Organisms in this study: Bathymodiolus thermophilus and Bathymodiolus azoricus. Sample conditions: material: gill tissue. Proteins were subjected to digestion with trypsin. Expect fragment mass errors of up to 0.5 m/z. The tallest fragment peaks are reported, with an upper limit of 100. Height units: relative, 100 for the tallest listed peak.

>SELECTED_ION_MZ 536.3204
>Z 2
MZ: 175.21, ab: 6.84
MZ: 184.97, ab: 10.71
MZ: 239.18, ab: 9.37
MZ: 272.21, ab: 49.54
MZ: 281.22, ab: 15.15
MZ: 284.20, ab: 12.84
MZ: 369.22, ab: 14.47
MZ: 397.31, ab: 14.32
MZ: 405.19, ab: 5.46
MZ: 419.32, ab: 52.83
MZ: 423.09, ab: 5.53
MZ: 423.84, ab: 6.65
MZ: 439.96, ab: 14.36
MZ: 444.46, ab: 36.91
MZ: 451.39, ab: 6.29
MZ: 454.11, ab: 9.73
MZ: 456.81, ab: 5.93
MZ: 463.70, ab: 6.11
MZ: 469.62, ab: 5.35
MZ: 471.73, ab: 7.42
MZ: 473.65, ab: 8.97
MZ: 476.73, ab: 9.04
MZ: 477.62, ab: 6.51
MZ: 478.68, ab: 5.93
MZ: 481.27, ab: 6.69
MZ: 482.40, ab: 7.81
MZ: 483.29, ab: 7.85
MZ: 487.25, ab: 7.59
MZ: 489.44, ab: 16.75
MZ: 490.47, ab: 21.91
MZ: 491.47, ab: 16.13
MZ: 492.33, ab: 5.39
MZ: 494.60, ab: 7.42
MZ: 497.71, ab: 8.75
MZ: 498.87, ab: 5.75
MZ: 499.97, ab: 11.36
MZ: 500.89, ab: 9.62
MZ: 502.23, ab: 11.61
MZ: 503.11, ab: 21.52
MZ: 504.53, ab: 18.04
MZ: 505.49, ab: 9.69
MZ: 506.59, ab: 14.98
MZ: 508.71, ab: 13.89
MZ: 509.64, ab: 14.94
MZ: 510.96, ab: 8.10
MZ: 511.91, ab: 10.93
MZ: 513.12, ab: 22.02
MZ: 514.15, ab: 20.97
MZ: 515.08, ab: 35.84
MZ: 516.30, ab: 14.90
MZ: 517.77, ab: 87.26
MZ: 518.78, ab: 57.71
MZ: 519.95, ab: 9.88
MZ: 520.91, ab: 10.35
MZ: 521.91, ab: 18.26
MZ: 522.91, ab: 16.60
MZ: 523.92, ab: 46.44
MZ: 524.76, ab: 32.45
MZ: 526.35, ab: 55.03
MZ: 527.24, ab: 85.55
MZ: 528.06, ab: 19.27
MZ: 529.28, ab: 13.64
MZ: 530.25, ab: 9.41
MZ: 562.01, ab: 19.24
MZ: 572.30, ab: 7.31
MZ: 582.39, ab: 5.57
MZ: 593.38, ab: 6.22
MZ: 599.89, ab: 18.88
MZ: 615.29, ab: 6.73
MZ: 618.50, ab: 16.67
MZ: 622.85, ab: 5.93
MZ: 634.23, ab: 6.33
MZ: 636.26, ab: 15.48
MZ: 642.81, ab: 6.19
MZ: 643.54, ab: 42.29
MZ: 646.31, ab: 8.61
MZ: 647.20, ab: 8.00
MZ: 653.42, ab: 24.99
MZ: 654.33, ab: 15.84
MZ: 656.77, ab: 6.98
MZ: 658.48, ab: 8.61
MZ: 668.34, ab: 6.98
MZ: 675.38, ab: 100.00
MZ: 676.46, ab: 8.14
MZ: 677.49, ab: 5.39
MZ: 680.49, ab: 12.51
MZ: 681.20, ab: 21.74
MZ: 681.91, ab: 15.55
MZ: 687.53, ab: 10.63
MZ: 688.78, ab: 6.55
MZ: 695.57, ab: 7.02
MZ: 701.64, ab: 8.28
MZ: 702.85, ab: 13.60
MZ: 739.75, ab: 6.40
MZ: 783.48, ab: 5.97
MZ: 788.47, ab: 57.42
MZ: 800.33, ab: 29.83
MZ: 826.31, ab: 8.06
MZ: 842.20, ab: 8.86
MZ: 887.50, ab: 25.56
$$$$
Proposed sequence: IAVIGQAFPR
How sure: 99%
Formula: C50H82N14O12 | Precursor error: +2.4 ppm | Bond coverage: 8 of 9 | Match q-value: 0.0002 | Precursor neutral mass: 1070.626 Da | Stretches of unproven order: I1-A2
Ions assigned: 175.21 -> y1, 272.21 -> y2, 284.20 -> b3, 397.31 -> b4, 419.32 -> y3, 444.46 -> y8++, 527.24 -> precursor-H2O++, 582.39 -> b6, 618.50 -> y5, 653.42 -> b7, 675.38 -> y6, 676.46 -> y6 13C, 783.48 -> b8-NH3, 788.47 -> y7, 887.50 -> y8